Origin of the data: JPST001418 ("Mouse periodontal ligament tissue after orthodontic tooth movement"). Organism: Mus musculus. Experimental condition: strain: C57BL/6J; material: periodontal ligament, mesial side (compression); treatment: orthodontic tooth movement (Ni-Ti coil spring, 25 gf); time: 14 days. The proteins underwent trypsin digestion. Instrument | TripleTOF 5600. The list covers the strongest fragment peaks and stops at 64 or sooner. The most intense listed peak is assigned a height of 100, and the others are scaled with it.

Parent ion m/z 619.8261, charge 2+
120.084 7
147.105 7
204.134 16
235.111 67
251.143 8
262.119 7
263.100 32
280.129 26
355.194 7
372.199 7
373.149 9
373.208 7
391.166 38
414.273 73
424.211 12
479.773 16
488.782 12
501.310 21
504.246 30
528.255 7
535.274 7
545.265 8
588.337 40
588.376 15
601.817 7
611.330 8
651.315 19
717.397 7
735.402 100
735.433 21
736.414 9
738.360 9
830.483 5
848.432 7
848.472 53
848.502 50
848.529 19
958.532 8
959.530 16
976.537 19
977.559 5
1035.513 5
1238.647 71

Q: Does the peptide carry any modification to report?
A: No, none.

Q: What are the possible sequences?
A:
* DFQLFSSPLGK (0.99)

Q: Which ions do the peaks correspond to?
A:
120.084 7 ?
147.105 7 ?
204.134 16 y2
235.111 67 a2
251.143 8 ?
262.119 7 ?
263.100 32 b2
280.129 26 ?
355.194 7 ?
372.199 7 ?
373.149 9 b3-H2O
373.208 7 ?
391.166 38 b3
414.273 73 y4
424.211 12 ?
479.773 16 y9-H2O²⁺
488.782 12 y9²⁺
501.310 21 y5
504.246 30 b4
528.255 7 ?
535.274 7 ?
545.265 8 ?
588.337 40 y6
588.376 15 ?
601.817 7 ?
611.330 8 ?
651.315 19 b5
717.397 7 y7-H2O
735.402 100 y7
735.433 21 ?
736.414 9 ?
738.360 9 b6
830.483 5 y8-H2O
848.432 7 ?
848.472 53 ?
848.502 50 y8
848.529 19 ?
958.532 8 y9-H2O
959.530 16 y9-NH3
976.537 19 y9
977.559 5 ?
1035.513 5 b9
1238.647 71 parent

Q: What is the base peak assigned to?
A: The annotation at m/z 735.402 is y7, which stands for the last 7 residues (FSSPLGK), charge 1+.